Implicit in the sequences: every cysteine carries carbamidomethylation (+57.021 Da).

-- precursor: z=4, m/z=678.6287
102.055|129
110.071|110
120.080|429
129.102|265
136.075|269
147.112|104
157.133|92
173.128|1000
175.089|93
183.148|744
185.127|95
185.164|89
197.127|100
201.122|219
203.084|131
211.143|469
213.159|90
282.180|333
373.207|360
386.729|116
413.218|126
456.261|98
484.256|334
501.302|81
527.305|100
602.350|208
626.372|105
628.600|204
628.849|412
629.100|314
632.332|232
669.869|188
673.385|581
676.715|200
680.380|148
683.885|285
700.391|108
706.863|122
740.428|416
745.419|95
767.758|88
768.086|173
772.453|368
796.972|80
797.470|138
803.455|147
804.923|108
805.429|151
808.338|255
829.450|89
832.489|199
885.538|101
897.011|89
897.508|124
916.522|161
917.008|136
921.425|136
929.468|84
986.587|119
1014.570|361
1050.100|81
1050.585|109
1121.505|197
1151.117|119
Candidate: SIPLAMAPVFEQKAEITLVATKPEK (near certain, 99%)
PTMs: none
Formula: C124H207N29O36S
Monoisotopic mass: 2710.4979 Da
Bonds covered: 12 of 24
Protein: Coatomer subunit gamma-2 (COPG2, Q9UBF2)
Position in protein: 578-602
Organism: Homo sapiens
Measured neutral mass: 2710.486 Da
Peak labels: 102.055 imm. E, 120.080 imm. F, 129.102 y1-H2O, 147.112 y1, 173.128 a2, 201.122 b2, 282.180 internal PLA, 373.207 y3, 386.729 y7^2+, 413.218 internal PLAM, 484.256 internal PLAMA, 501.302 y4, 602.350 y5, 628.600 y23^4+, 628.849 y23^4+ 13C, 629.100 y23^4+ 13C2, 673.385 y6, 676.715 y18^3+, 700.391 y19^3+, 767.758 y21^3+, 768.086 y21^3+ 13C, 772.453 y7, 885.538 y8, 986.587 y9, 1014.570 y18^2+, 1151.117 y21^2+

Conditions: Sample species: Homo sapiens. The sample: extract: whole proteome; method: triplex SILAC (light/medium/heavy), basic reversed-phase fractionation, Q Exactive; silac mix: light lenalidomide 1 uM, medium lenalidomide 10 uM, heavy DMSO; fraction: 23. Proteins were digested with trypsin. Ions fragmented via HCD.